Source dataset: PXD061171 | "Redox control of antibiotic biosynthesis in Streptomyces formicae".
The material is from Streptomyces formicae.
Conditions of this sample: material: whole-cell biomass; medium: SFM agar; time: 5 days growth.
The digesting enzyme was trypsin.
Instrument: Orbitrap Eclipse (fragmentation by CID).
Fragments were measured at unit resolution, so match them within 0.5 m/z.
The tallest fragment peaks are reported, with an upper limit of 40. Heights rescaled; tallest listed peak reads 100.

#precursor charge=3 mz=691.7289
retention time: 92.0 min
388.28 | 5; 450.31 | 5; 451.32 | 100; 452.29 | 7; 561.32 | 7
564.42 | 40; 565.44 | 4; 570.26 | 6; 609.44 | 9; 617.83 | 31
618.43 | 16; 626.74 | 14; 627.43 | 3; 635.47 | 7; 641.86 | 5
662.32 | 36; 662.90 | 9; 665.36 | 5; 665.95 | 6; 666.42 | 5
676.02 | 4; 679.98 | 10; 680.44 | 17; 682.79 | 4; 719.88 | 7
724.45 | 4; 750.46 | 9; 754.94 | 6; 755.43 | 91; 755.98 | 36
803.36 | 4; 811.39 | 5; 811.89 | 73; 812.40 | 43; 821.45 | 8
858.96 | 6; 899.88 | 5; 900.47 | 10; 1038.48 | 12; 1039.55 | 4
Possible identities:
1) [TMTpro]-SMSLDTVTLADALK[TMTpro] (confidence 99%)
Modifications: a TMTpro tag on the N-terminus and a TMTpro tag on K14 | Elemental formula: C78[13C]14H159N17[15N]4O29S | Calculated mass: 2072.1684 Da | Error: -1.7 ppm | Matched intensity: 67% | Taxon: Streptomyces formicae
Ion assignments:
y1 451.32
y1 M+1 452.29
b8-H2O(2+) 561.32
y2 564.42
y2 M+1 565.44
b8(2+) 570.26
y9-H2O(2+) 609.44
y9(2+) or y3-NH3 618.43
b9(2+) 626.74
y3 635.47
b10(2+) 662.32
y10(2+) 676.02
b11(2+) 719.88
y4 750.46
b12(2+) 755.43
b13(2+) 811.89
y5 821.45
b7 1038.48
b7 M+1 1039.55